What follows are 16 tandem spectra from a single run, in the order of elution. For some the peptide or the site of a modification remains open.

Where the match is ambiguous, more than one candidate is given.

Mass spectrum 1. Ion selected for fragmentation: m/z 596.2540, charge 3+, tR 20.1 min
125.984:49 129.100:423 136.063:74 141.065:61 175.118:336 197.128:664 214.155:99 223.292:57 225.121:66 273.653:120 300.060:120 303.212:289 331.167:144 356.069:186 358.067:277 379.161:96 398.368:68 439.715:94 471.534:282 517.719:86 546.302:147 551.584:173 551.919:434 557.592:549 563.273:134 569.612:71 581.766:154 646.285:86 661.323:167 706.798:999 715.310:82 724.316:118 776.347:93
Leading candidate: QIS[Phospho]SEKEEDDNEKR
Chance of being right: 55%
Other possibilities: QISS[Phospho]EKEEDDNEKR (45%)
Source protein: Protein CDV3 homolog (CDV3, Q9UKY7)
Precursor neutral mass: 1785.740 Da
Assignments for the leading candidate:
y1	175.118
a2	214.155
b2-NH3	225.121
y4++	273.653
y2	303.212
y5++	331.167
y8++	517.719
y4	546.302
y9++	581.766
y10++	646.285
y5	661.323
y12-H3PO4++	724.316
y6	776.347

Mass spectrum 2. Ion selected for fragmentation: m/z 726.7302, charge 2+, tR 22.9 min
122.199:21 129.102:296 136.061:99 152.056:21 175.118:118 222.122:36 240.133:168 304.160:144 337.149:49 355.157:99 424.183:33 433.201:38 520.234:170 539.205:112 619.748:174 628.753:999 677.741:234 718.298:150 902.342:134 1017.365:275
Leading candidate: [Gln->pyro-Glu]-QKDS[Phospho]DS[Phospho]ESEER
Chance of being right: 95%
Other possibilities: [Gln->pyro-Glu]-QKDS[Phospho]DSES[Phospho]EER (5%)
Precursor error: -2.2 ppm
Bonds covered: 6 of 10
Source protein: Protein IWS1 homolog (IWS1, Q96ST2)
Precursor neutral mass: 1451.446 Da
Assignments for the leading candidate:
y1	175.118
b2-H2O	222.122
b2	240.133
y2	304.160
b3-H2O	337.149
b3	355.157
b4-H3PO4	424.183
y3	433.201
y4	520.234
b5-H3PO4	539.205
p-H3PO4++	677.741
y6-H3PO4	718.298

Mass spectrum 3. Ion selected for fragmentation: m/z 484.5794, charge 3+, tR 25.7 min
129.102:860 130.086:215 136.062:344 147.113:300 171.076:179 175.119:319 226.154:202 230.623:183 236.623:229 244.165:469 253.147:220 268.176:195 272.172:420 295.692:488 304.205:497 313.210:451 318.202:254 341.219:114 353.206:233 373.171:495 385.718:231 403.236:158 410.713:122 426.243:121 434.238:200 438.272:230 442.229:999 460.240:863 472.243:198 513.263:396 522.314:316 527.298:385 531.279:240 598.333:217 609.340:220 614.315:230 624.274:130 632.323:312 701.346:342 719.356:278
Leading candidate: KRPAS[Phospho]LSTAPSEK
Chance of being right: 98%
Precursor error: -1.2 ppm
Bonds covered: 5 of 12
Source protein: Centrosomal protein of 131 kDa (CEP131, Q9UPN4)
Precursor neutral mass: 1450.716 Da
Assignments:
y1-H2O	129.102
y1-NH3	130.086
y1	147.113
y4++	230.623
b2-NH3	268.176
b6-H3PO4++	318.202
y4-H2O	442.229
y4	460.240
y5-H2O	513.263
b5-H3PO4	522.314
y5	531.279
y6-H2O	614.315
y6	632.323
y7-H2O	701.346
y7	719.356

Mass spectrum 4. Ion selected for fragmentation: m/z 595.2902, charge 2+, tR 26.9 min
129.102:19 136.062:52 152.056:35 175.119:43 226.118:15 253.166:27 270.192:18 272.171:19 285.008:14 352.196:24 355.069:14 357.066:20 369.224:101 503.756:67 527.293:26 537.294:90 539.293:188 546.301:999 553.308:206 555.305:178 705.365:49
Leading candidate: LRAES[Phospho]PSPPR
Chance of being right: 99%
Precursor error: +0.5 ppm
Bonds covered: 5 of 9
Source protein: Motor neuron and pancreas homeobox protein 1 (MNX1, P50219)
Precursor neutral mass: 1188.566 Da
Assignments:
y1	175.119
b2-NH3	253.166
b2	270.192
y2	272.171
y3-NH3	352.196
y3	369.224
b5-H3PO4	539.293
p-H3PO4++	546.301
y5	553.308

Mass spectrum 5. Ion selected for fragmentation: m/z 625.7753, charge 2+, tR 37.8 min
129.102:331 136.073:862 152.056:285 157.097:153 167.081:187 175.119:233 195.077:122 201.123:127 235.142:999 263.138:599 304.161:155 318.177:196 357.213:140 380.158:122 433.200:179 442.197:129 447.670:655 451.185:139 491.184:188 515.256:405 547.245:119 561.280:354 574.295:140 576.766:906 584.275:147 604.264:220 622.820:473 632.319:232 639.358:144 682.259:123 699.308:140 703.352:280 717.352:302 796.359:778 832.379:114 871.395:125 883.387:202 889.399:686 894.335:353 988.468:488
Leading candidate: VGLSPDS[Phospho]PAGDR
Chance of being right: 99%
Precursor error: +1.6 ppm
Bonds covered: 6 of 11
Source protein: Caskin-2 (CASKIN2, Q8WXE0)
Precursor neutral mass: 1249.536 Da
Assignments:
a2	129.102
b2	157.097
y1	175.119
b4	357.213
y9-H3PO4++	442.197
y8++	447.670
y9++	491.184
y5	515.256
y6-H3PO4	584.275
y6	682.259
y7-H3PO4	699.308
y8-H3PO4	796.359
y9-H3PO4	883.387
y8	894.335

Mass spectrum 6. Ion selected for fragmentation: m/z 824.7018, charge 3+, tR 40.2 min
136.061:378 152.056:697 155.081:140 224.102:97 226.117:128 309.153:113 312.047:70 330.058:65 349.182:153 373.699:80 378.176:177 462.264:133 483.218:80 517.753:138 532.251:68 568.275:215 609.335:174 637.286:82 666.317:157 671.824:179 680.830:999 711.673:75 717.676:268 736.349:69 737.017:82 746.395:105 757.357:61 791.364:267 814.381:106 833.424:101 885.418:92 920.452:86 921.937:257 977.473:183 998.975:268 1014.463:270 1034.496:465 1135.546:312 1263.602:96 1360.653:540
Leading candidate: S[Phospho]PGPGPGPGAGAEPGATGGSSHFISSR
Chance of being right: 99%
Precursor error: -1.3 ppm
Bonds covered: 14 of 26
Source protein: ATPase family AAA domain-containing protein 2B (ATAD2B, Q9ULI0)
Precursor neutral mass: 2471.084 Da
Assignments:
PG internal	155.081
b3-H3PO4	224.102
PGA internal	226.117
PGPG internal	309.153
y3	349.182
y6++	373.699
b5-H3PO4	378.176
y4	462.264
PGAGAE internal	483.218
y10++	517.753
b7-H3PO4	532.251
y11++	568.275
y5	609.335
y14-H2O++	671.824
y14++	680.830
y24+++	717.676
y15-H2O++	736.349
y6	746.395
b10-H3PO4	757.357
b11-H3PO4	814.381
y7	833.424
b12-H3PO4	885.418
y8	920.452
y20++	921.937
y9	977.473
y22++	998.975
b13-H3PO4	1014.463
y10	1034.496
y11	1135.546
y13	1263.602
y14	1360.653

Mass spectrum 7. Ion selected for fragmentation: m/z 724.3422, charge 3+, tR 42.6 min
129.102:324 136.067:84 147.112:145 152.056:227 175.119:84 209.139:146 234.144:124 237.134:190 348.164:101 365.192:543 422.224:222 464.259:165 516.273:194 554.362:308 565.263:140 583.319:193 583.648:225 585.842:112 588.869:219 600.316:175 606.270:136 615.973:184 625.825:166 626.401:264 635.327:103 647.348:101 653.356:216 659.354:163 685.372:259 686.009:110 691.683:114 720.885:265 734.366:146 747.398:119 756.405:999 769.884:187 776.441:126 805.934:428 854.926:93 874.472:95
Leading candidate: LNHVAAGLVS[Phospho]PSLKS[Phospho]DTSSK
Chance of being right: 90%
Other possibilities: LNHVAAGLVS[Phospho]PSLKSDTS[Phospho]SK (5%)
Precursor error: -1.1 ppm
Bonds covered: 7 of 19
Source protein: Serine/arginine-rich splicing factor 11 (SRSF11, Q05519)
Precursor neutral mass: 2170.005 Da
Assignments for the leading candidate:
y1-H2O	129.102
y1	147.112
y2	234.144
b3-NH3	348.164
b3	365.192
y4	422.224
b4	464.259
y10-H3PO4++	516.273
y10++	565.263
y6-H3PO4	606.270
p-H3PO4+++	691.683
y7-H3PO4	734.366
y15-H3PO4++	769.884
b8	776.441
y17-H3PO4++	854.926

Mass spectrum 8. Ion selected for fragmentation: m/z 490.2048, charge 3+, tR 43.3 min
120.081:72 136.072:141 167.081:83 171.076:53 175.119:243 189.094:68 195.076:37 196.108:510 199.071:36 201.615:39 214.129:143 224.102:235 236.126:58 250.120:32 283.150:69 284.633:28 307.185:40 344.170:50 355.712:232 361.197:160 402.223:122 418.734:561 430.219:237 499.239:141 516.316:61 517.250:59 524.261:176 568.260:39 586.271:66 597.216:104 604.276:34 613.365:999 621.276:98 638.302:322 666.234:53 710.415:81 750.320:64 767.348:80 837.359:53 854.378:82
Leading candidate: RGS[Phospho]FSSENYWR
Chance of being right: 98%
Precursor error: -0.5 ppm
Bonds covered: 7 of 10
Source protein: RNA demethylase ALKBH5 (ALKBH5, Q6P6C2)
Precursor neutral mass: 1467.593 Da
Assignments:
immonium F	120.081
y1	175.119
b2	214.129
b3-H3PO4	283.150
y2-NH3	344.170
y2	361.197
b4-H3PO4	430.219
b5-H3PO4	517.250
y3	524.261
b5-H2O	597.216
y4-NH3	621.276
y4	638.302
y5-NH3	750.320
y5	767.348
y6-NH3	837.359
y6	854.378

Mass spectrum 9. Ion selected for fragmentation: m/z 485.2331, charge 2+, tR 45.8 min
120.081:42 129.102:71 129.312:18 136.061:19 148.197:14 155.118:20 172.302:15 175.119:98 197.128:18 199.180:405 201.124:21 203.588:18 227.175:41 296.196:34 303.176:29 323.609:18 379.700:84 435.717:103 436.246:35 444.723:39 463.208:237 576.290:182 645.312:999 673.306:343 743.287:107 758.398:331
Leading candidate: LIS[Phospho]LC[Carbamidomethyl]QR
Chance of being right: 99%
Precursor error: +0.2 ppm
Bonds covered: 5 of 6
Source protein: Death-associated protein kinase 1 (DAPK1, P53355)
Precursor neutral mass: 968.452 Da
Assignments:
y1	175.119
a2	199.180
b2	227.175
b3-H3PO4	296.196
y2	303.176
y6-H3PO4++	379.700
p-H3PO4++	436.246
y3	463.208
y4	576.290
y5-H3PO4	645.312
y5	743.287
y6-H3PO4	758.398

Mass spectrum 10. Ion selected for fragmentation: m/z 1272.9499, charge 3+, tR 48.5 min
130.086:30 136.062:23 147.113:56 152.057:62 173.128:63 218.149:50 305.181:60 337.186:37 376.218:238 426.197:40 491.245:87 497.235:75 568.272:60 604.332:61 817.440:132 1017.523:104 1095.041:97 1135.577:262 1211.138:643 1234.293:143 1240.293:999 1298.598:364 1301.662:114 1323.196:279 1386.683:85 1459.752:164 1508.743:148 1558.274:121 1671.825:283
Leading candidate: SLDGAAAVDSADRS[Phospho]PRPTSAPAITQGQVAEGGVLDASAK
Chance of being right: 40%
Other possibilities: S[Phospho]LDGAAAVDSADRSPRPTSAPAITQGQVAEGGVLDASAK (30%); SLDGAAAVDS[Phospho]ADRSPRPTSAPAITQGQVAEGGVLDASAK (5%); SLDGAAAVDSADRSPRPTS[Phospho]APAITQGQVAEGGVLDASAK (5%)
Source protein: Protein 4.1 (EPB41, P11171)
Precursor neutral mass: 3815.828 Da
Assignments for the leading candidate:
y1-NH3	130.086
y1	147.113
a2	173.128
y2	218.149
y3	305.181
y4	376.218
b5-H2O	426.197
y5	491.245
b6-H2O	497.235
b7-H2O	568.272
y6	604.332
y9	817.440
y11	1017.523
b23-H3PO4++	1095.041
y25++	1211.138
p-H3PO4+++	1240.293
b14-H3PO4	1298.598
y14	1301.662
b32-H3PO4++	1508.743
b33-H3PO4++	1558.274

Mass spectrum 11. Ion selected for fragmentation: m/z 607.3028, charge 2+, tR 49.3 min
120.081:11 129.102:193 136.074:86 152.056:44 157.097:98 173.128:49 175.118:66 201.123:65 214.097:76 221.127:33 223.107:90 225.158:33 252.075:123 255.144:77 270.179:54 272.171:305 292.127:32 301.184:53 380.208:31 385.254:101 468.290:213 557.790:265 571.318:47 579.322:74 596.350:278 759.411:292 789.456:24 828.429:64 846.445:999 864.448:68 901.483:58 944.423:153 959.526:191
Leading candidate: GVISYQT[Phospho]LPR
Chance of being right: 99%
Precursor error: +0.5 ppm
Bonds covered: 5 of 9
Source protein: Pleckstrin homology domain-containing family A member 5 (PLEKHA5, Q9HAU0)
Precursor neutral mass: 1212.591 Da
Assignments:
a2	129.102
immonium Y	136.074
b2	157.097
IS-CO internal	173.128
y1	175.118
IS internal	201.123
y2-NH3	255.144
b3	270.179
y2	272.171
YQ internal	292.127
y6-H3PO4++	380.208
y3	385.254
y4-H3PO4	468.290
y5-H3PO4	596.350
y6-H3PO4	759.411
y7-H3PO4	846.445
y7	944.423
y8-H3PO4	959.526

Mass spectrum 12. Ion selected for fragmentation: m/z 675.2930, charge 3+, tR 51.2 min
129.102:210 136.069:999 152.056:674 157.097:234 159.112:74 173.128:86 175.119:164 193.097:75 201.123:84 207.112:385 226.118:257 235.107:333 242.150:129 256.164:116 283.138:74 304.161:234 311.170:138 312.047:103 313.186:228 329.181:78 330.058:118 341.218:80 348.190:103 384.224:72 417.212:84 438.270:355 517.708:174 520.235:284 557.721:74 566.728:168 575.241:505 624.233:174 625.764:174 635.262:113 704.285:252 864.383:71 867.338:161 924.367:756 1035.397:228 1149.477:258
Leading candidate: AYLQSITPQGYS[Phospho]DSEER
Chance of being right: 99%
Precursor error: -0.0 ppm
Bonds covered: 7 of 16
Source protein: Zinc finger E-box-binding homeobox 2 (ZEB2, O60315)
Precursor neutral mass: 2022.857 Da
Assignments:
SI-CO internal	173.128
y1	175.119
SI internal	201.123
a2	207.112
PQ internal	226.118
b2	235.107
LQ internal	242.150
PQG internal	283.138
y2	304.161
LQS-H2O internal	311.170
LQS internal	329.181
b3	348.190
y4	520.235
y10-H3PO4++	575.241
y10++	624.233
y11-H3PO4++	625.764
y5	635.262
y6-H3PO4	704.285
y7-H3PO4	867.338
y8-H3PO4	924.367
y10-H3PO4	1149.477

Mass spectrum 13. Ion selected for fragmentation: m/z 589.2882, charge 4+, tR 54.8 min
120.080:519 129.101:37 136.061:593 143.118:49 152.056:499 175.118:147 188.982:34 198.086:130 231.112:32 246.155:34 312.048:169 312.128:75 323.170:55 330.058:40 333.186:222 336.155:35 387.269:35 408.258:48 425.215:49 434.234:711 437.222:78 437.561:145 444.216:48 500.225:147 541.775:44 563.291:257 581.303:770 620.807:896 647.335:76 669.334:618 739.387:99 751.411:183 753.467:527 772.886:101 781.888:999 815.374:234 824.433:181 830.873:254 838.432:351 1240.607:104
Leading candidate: RPMDSLDSRLS[Phospho]PPAGLFTSAR
Chance of being right: 50%
Other possibilities: RPMDSLDS[Phospho]RLSPPAGLFTSAR (40%); RPMDS[Phospho]LDSRLSPPAGLFTSAR (5%)
Source protein: Signal transducer and activator of transcription 5A (STAT5A, P42229)
Precursor neutral mass: 2353.124 Da
Assignments for the leading candidate:
immonium F	120.080
y1	175.118
y2	246.155
PPAG internal	323.170
y3	333.186
FTS internal	336.155
y4	434.234
b4	500.225
y5-H2O	563.291
y5	581.303
b11-H3PO4++	620.807
b12-H3PO4++	669.334
y7	751.411
b15-H3PO4++	781.888
b7	815.374
b15++	830.873
b16-H3PO4++	838.432
b11-H3PO4	1240.607

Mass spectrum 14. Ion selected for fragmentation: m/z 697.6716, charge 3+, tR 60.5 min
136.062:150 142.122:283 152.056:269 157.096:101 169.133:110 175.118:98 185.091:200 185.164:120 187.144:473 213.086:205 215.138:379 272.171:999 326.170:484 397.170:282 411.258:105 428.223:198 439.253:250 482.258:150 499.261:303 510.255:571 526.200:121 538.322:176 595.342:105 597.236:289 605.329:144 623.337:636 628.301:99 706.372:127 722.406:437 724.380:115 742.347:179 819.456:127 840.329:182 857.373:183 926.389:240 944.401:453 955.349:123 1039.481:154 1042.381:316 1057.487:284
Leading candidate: LTPSPDIIVLSDNEASS[Phospho]PR
Chance of being right: 90%
Other possibilities: LTPSPDIIVLSDNEAS[Phospho]SPR (5%)
Precursor error: -0.1 ppm
Bonds covered: 9 of 18
Source protein: Transcriptional repressor p66-beta (GATAD2B, Q8WXI9)
Precursor neutral mass: 2089.993 Da
Assignments for the leading candidate:
PS-CO internal	157.096
y1	175.118
PS internal	185.091
a2	187.144
PD internal	213.086
b2	215.138
y2	272.171
PDI internal	326.170
PSPD internal	397.170
y4-H3PO4	428.223
PDII internal	439.253
y5-H3PO4	499.261
PSPDI internal	510.255
y4	526.200
PDIIV internal	538.322
y5	597.236
PSPDII internal	623.337
y6-H3PO4	628.301
b7-H2O	706.372
b7	724.380
y7-H3PO4	742.347
b8-H2O	819.456
y7	840.329
y8-H3PO4	857.373
y9-H3PO4	944.401
y8	955.349
y9	1042.381
y10-H3PO4	1057.487

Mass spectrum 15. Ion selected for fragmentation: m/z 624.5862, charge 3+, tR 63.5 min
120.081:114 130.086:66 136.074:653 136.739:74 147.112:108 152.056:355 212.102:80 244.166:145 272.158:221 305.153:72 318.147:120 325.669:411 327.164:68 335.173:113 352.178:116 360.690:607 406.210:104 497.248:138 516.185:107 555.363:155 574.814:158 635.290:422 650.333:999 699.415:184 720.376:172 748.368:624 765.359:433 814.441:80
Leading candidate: DRPQS[Phospho]S[Phospho]IYDPFAGMK
Chance of being right: 60%
Other possibilities: DRPQSS[Phospho]IY[Phospho]DPFAGMK (15%); DRPQS[Phospho]SIY[Phospho]DPFAGMK (15%)
Source protein: Phosphoinositide 3-kinase adapter protein 1 (PIK3AP1, Q6ZUJ8)
Precursor neutral mass: 1870.737 Da
Assignments for the leading candidate:
immonium F	120.081
y1-NH3	130.086
immonium Y	136.074
y1	147.112
y3-NH3	318.147
y6++	325.669
y3	335.173
y4	406.210
b4	497.248
y6	650.333
y7	765.359

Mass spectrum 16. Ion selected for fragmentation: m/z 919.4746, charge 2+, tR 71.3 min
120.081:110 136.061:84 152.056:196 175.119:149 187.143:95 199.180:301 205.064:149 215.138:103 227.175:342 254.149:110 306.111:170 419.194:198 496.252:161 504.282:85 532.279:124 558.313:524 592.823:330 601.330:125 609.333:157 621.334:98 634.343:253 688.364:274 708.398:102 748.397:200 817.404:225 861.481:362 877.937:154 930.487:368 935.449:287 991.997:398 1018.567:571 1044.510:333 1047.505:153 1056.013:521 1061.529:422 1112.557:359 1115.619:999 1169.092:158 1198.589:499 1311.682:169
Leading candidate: LLLDTS[Phospho]PPGGVVLSSFR
Chance of being right: 95%
Precursor error: -2.2 ppm
Bonds covered: 7 of 16
Source protein: Ral guanine nucleotide dissociation stimulator-like 2 (RGL2, O15211)
Precursor neutral mass: 1836.935 Da
Assignments:
immonium F	120.081
y1	175.119
a2	199.180
b2	227.175
y4	496.252
y11++	558.313
y12-H3PO4++	592.823
y5	609.333
y6	708.398
y10	1018.567
y11	1115.619

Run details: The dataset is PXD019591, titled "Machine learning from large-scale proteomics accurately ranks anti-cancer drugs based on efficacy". In terms of species, the sample is from Homo sapiens. Conditions of this sample: material: cancer cell line. Protein cleavage by trypsin. Spectra from Q Exactive Plus.